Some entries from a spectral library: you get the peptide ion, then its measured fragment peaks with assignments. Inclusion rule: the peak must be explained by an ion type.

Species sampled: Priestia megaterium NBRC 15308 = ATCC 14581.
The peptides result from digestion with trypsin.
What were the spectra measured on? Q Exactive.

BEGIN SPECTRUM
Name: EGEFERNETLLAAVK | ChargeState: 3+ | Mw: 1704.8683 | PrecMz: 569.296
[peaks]
120.081 100 "imm. F"
129.102 83 "y1-H2O"
130.086 45 "y1-NH3"
147.113 62 "y1"
169.061 36 "b2-H2O"
187.072 9 "b2"
228.170 6 "y2-H2O"
242.149 6 "internal AAV"
246.182 30 "y2"
256.165 34 "internal LAA"
298.103 19 "b3-H2O"
298.212 8 "internal LLA"
317.218 20 "y3"
355.235 8 "internal LAAV"
369.250 7 "internal LLAA"
388.255 36 "y4"
400.191 9 "internal ERN"
501.244 7 "internal RNET"
501.339 36 "y5"
529.233 7 "internal ERNE"
614.423 21 "y6"
715.471 16 "y7"
730.312 11 "b6-H2O"
844.361 17 "b7-H2O"
973.404 15 "b8-H2O"
END SPECTRUM
Probability correct: 99%

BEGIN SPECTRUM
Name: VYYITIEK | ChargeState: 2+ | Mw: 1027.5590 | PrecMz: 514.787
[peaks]
72.081 70 "imm. V"
84.045 4 "imm. E-H2O"
84.081 8 "imm. K-NH3"
86.097 41 "imm. L/I"
102.055 3 "imm. E"
129.102 6 "y1-H2O"
130.086 4 "y1-NH3"
136.076 100 "imm. Y"
147.113 5 "y1"
187.144 3 "internal IT-CO"
197.128 10 "internal IT-H2O"
215.139 32 "internal IT"
235.144 41 "a2"
258.144 4 "y2-H2O"
263.139 6 "b2"
276.154 5 "y2"
360.192 2 "internal YIT-H2O"
378.203 1 "internal YIT"
389.239 2 "y3"
490.290 3 "y4"
603.370 2 "y5"
END SPECTRUM
Probability correct: 99%

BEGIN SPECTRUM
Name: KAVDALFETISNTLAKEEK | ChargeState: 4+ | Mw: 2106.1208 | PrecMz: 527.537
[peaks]
147.113 19 "y1"
157.133 5 "internal AL-CO"
171.113 7 "internal AV"
172.144 5 "a2"
182.129 5 "b2-H2O"
183.113 9 "b2-NH3"
185.128 4 "internal AL"
187.071 4 "internal DA"
187.144 92 "internal TI-CO"
197.128 7 "internal TI-H2O"
199.107 4 "b4-NH3²⁺"
200.139 30 "b2"
201.123 5 "internal IS"
202.082 14 "internal SN"
213.087 15 "internal ET-H2O"
215.103 4 "internal VD"
215.139 18 "internal TI"
216.097 6 "internal NT"
231.097 5 "internal ET"
249.123 24 "internal FE-CO"
258.144 33 "y2-H2O"
276.155 23 "y2"
277.118 29 "internal FE"
281.197 27 "b3-H2O"
285.119 13 "internal SNT-H2O"
286.140 20 "internal AVD"
299.207 24 "b3"
300.155 11 "internal DAL"
303.130 14 "internal SNT"
357.176 10 "internal AVDA"
387.186 34 "y3-H2O"
396.227 11 "b4-H2O"
399.222 13 "internal VDAL"
405.197 15 "y3"
414.233 18 "b4"
458.227 4 "internal AKEE"
466.756 4 "y8²⁺"
467.257 18 "b5-H2O"
485.271 55 "b5"
515.280 11 "y4-H2O"
533.294 25 "y4"
570.361 8 "a6"
580.341 15 "b6-H2O"
586.320 10 "y5-H2O"
598.355 91 "b6"
604.330 58 "y5"
717.415 30 "y6"
745.419 19 "b7"
818.464 5 "y7"
915.478 4 "y8-NH3"
932.503 14 "y8"
1001.525 4 "y9-H2O"
1019.536 100 "y9"
1132.622 10 "y10"
1215.657 4 "y11-H2O"
1233.665 7 "y11"
END SPECTRUM
Probability correct: 99%

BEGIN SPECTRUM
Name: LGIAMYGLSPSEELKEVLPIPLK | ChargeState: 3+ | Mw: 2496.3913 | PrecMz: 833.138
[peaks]
242.150 19 "internal GIA"
242.186 2 "y2-H2O"
260.196 8 "y2"
284.197 15 "b3"
310.213 6 "internal VLP"
327.239 6 "a4"
334.176 4 "internal YGL"
339.237 6 "y3-H2O"
352.131 6 "internal MYG"
355.234 8 "b4"
357.249 100 "y3"
373.191 8 "internal GIAM"
443.177 6 "internal PSEE"
458.278 4 "a5"
486.273 3 "b5"
556.260 6 "internal PSEEL"
567.387 22 "y5"
680.461 13 "y6"
684.353 2 "internal PSEELK"
779.534 3 "y7"
796.476 9 "y14²⁺"
890.570 2 "y8-H2O"
908.583 11 "y8"
925.041 5 "y17²⁺"
1006.565 2 "y18²⁺"
1036.680 8 "y9"
1149.766 6 "y10"
1278.802 3 "y11"
1494.866 3 "y13"
1591.930 17 "y14"
1678.958 16 "y15"
END SPECTRUM
Probability correct: 99%

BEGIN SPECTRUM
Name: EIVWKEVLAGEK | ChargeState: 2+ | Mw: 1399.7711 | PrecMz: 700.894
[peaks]
101.071 7 "internal AG-CO"
102.055 7 "a1"
129.066 19 "internal AG"
129.102 83 "y1-H2O"
130.086 39 "y1-NH3"
147.113 41 "y1"
159.092 44 "imm. W"
185.166 6 "internal IV-CO"
213.160 8 "internal IV"
215.139 100 "a2"
225.123 15 "b2-H2O"
243.133 48 "b2"
258.142 6 "y2-H2O"
286.154 11 "internal VW"
315.170 6 "y3-H2O"
324.192 13 "b3-H2O"
333.175 21 "y3"
342.202 9 "b3"
357.215 5 "internal KEV"
404.214 29 "y4"
428.740 5 "y8-NH3²⁺"
444.223 6 "internal WKE"
470.297 4 "internal KEVL"
510.268 3 "b4-H2O"
517.299 22 "y5"
543.294 5 "internal VWKE"
579.826 4 "y10²⁺"
616.367 25 "y6"
727.400 17 "y7-H2O"
745.404 37 "y7"
873.499 49 "y8"
1059.596 16 "y9"
END SPECTRUM
Probability correct: 99%